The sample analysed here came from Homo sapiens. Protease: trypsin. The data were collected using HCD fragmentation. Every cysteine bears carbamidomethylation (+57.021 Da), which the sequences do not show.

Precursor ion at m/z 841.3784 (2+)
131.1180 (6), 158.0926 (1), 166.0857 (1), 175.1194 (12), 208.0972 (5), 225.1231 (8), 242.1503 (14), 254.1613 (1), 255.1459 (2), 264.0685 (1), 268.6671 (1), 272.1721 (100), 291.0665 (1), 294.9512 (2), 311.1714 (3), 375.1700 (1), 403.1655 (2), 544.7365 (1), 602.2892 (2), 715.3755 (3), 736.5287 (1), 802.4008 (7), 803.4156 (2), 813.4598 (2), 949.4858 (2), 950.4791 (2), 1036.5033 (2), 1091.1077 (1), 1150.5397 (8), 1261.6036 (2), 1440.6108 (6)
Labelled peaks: 175.12 [y1 +R], 272.17 [y2 +P], 602.29 [y5 +QSD], 715.38 [y6 +L], 802.40 [y7 +S], 949.49 [y8 +F], 1036.50 [y9 +S], 1150.54 [y11 +GG], 403.17 [b3 +IQ[Deamidated]C], 158.09 [y1-NH3], 254.16 [y2-H2O], 255.15 [y2-NH3], 225.12 [b2-H2O], 375.17 [a3], 242.15 [int(LQ)]
Peptide call: IQ[Deamidated]CEGGSFSLQSDPR
Est. probability: 85%
Also possible: IQCEGGSFSLQSDPR via the M+1 peak (15%)
The 1 Da shift has two readings: isotope or deamidation.
Formula: C69H108N20O27S; Error: +0.5 ppm; Explained intensity: 81%; Residues whose order the peaks leave open: I1-C3, Q11-D13